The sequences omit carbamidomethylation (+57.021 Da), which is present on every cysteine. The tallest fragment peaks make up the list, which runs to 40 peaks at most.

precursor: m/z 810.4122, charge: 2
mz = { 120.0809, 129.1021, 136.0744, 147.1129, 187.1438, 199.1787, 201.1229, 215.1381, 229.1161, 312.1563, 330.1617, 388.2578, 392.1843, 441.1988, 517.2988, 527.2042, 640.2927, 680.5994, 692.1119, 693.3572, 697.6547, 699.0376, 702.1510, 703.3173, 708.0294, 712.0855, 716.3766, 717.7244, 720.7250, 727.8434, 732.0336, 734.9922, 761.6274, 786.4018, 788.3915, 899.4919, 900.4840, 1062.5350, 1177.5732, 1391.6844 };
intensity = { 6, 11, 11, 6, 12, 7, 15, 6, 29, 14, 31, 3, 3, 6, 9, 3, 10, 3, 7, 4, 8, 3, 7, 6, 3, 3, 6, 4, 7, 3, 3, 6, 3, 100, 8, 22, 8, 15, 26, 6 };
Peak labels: 129.10 (y1-H2O) | 136.07 (imm(Y)) | 147.11 (y1) | 187.14 (internal TL-CO) | 201.12 (a2) | 215.14 (internal TL) | 229.12 (b2) | 312.16 (b3-H2O) | 330.16 (b3) | 388.26 (y4) | 392.18 (internal LDY) | 517.30 (y5) | 703.32 (b6-H2O) | 786.40 (y8) | 899.49 (y9) | 1062.54 (y10) | 1177.57 (y11) | 1391.68 (y13)
Plausible peptides:
  VETLDYLPGDEAGIK [very high]
Modifications: none; Theoretical neutral mass: 1618.8090 Da; Mass error: +0.5 ppm; Explained intensity: 73%; Cleavages seen: 9 of 14; Protein: Peptide chain release factor 2 (prfB, P28367); Protein positions: 162-176; Organism: Bacillus subtilis; Measured neutral mass: 1618.810 Da; Residues the ladder does not order: V1-E2, P8-D10, A12-I14

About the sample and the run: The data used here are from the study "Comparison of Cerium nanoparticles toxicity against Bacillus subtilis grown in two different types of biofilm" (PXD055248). This sample is of Bacillus subtilis origin. Proteins were digested with trypsin. Mass spectrometer used: Q Exactive.